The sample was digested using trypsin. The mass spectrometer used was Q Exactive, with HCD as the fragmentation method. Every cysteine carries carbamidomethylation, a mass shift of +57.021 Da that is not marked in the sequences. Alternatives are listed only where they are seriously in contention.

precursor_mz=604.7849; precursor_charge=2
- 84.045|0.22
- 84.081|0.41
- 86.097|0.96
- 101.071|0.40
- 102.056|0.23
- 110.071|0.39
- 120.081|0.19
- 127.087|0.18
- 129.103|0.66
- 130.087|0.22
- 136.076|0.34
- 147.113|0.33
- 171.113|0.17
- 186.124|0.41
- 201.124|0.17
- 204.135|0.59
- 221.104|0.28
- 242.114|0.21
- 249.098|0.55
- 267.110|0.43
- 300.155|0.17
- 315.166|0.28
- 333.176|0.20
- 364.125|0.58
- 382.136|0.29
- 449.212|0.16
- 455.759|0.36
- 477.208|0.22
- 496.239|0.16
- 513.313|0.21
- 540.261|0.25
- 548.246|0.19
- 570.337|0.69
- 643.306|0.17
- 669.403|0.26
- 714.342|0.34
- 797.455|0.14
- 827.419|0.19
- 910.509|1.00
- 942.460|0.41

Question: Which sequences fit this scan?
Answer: EHDIAFYEGK, very strong

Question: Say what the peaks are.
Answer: 84.045 -> imm E-18, 84.081 -> imm K-17, 86.097 -> imm L/I, 102.056 -> a1, 110.071 -> imm H, 120.081 -> imm F, 129.103 -> y1-18, 130.087 -> y1-17, 136.076 -> imm Y, 147.113 -> y1, 186.124 -> y2-18, 204.135 -> y2, 249.098 -> b2-18, 267.110 -> b2, 300.155 -> internal DIA, 315.166 -> y3-18, 333.176 -> y3, 364.125 -> b3-18, 382.136 -> b3, 477.208 -> b4-18, 496.239 -> y4, 540.261 -> y9^2, 548.246 -> b5-18, 643.306 -> y5, 714.342 -> y6, 827.419 -> y7, 942.460 -> y8

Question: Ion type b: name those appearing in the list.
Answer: b2 and b3.

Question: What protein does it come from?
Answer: 3-isopropylmalate dehydratase large subunit (leuC, B0MIT8, Anaerostipes caccae), residues 89 to 98.

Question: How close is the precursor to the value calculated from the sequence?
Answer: Calculated m/z 604.7828 implies an error of +3.6 ppm.

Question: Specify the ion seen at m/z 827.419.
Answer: You are looking at y7 at m/z 827.419, which corresponds to the last 7 residues (IAFYEGK), charge 1+.